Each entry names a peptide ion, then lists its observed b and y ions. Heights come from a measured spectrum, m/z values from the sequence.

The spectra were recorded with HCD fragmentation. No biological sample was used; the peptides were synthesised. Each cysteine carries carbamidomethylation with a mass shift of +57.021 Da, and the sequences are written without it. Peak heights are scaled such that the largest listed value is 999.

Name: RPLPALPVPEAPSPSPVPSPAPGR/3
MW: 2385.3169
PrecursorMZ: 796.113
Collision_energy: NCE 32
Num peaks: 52
165.100 3 y3^2+
175.119 34 y1
232.140 11 y2
232.653 3 b4^2+
249.145 136 y5^2+
254.161 27 b2
268.171 9 b5^2+
292.661 17 y6^2+
324.713 59 b6^2+
329.193 215 y3
341.188 484 y7^2+
367.245 44 b3
373.240 202 b7^2+
390.722 16 y8^2+
400.230 22 y4
422.774 49 b8^2+
439.248 151 y9^2+
464.298 4 b4
471.300 30 b9^2+
482.764 43 y10^2+
497.283 288 y5
531.291 304 y11^2+
535.335 75 b5
535.821 32 b10^2+
571.340 33 b11^2+
574.807 55 y12^2+
584.315 76 y6
619.866 9 b12^2+
623.333 169 y13^2+
648.419 460 b6
658.852 74 y14^2+
681.368 999 y7
745.472 12 b7
755.425 10 b15^2+
771.899 73 y16^2+
780.436 44 y8
803.951 4 b16^2+
844.540 709 b8
877.489 365 y9
941.593 3 b9
964.521 84 y10
1061.574 322 y11
1070.636 215 b10
1141.673 355 b11
1148.606 92 y12
1245.659 354 y13
1316.696 33 y14
1325.758 105 b13
1445.738 10 y15
1509.842 21 b15
1542.791 35 y16
1705.964 5 b17

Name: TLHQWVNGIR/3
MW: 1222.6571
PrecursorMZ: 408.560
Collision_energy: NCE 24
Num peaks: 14
175.119 123 y1
215.139 29 b2
230.137 24 y4^2+
288.203 24 y2
333.672 124 b5^2+
345.224 212 y3
352.198 49 b3
459.267 999 y4
480.257 117 b4
505.270 62 y8^2+
558.336 87 y5
561.812 16 y9^2+
666.336 278 b5
765.404 25 b6

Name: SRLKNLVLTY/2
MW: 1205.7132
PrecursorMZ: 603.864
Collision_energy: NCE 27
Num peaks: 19
182.081 252 y1
244.140 45 b2
283.129 999 y2
356.727 93 b6^2+
357.224 46 b3
396.213 203 y3
406.261 283 b7^2+
462.803 499 b8^2+
485.319 108 b4
495.281 22 y4
513.327 520 b9^2+
599.362 82 b5
608.365 6 y5
712.446 203 b6
722.408 12 y6
811.515 767 b7
850.503 6 y7
924.599 680 b8
963.587 7 y8

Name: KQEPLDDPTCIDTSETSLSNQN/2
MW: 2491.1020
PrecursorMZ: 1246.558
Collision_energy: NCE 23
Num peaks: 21
261.119 309 y2
375.162 250 y3
386.203 388 b3
462.194 463 y4
575.278 235 y5
596.340 231 b5
662.310 363 y6
711.367 538 b6
763.358 327 y7
826.394 999 b7
892.401 154 y8
979.433 136 y9
1015.965 130 b18^2+
1024.495 184 b9
1080.480 135 y10
1116.502 206 b20^2+
1180.531 878 b21^2+
1184.525 203 b10
1195.507 218 y11
1297.609 418 b11
1412.636 112 b12

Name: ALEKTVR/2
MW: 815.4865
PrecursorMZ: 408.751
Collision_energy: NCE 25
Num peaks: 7
175.119 117 y1
185.128 514 b2
316.690 255 y5^2+
373.232 449 y6^2+
375.235 321 y3
503.330 500 y4
632.373 999 y5

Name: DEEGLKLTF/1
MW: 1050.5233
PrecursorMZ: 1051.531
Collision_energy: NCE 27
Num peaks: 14
245.077 121 b2
267.134 17 y2
374.119 71 b3
380.218 4 y3
431.141 550 b4
508.313 391 y4
544.225 507 b5
621.397 44 y5
672.320 159 b6
678.419 99 y6
785.404 999 b7
807.461 72 y7
886.452 419 b8
936.504 66 y8

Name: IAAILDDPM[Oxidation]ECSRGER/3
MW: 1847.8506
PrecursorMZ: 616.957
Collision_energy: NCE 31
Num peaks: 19
175.119 76 y1
181.095 2 y3^2+
185.128 371 b2
256.166 314 b3
361.183 15 y3
369.250 63 b4
382.677 16 y6^2+
447.198 7 y7^2+
482.334 4 b5
517.284 5 y4
520.716 6 y8^2+
569.242 999 y9^2+
626.756 231 y10^2+
684.269 276 y11^2+
740.811 548 y12^2+
764.347 10 y6
797.353 193 y13^2+
832.872 386 y14^2+
868.391 235 y15^2+

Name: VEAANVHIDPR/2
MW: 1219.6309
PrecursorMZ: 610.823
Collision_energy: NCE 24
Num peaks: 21
175.119 12 y1
229.118 26 b2
272.172 999 y2
300.155 11 b3
371.193 9 b4
387.199 11 y3
425.730 4 y7^2+
461.249 8 y8^2+
485.235 7 b5
496.767 39 y9^2+
500.283 6 y4
561.289 10 y10^2+
584.304 22 b6
637.342 40 y5
721.363 59 b7
736.410 12 y6
834.447 33 b8
850.453 12 y7
921.490 11 y8
949.474 790 b9
992.527 26 y9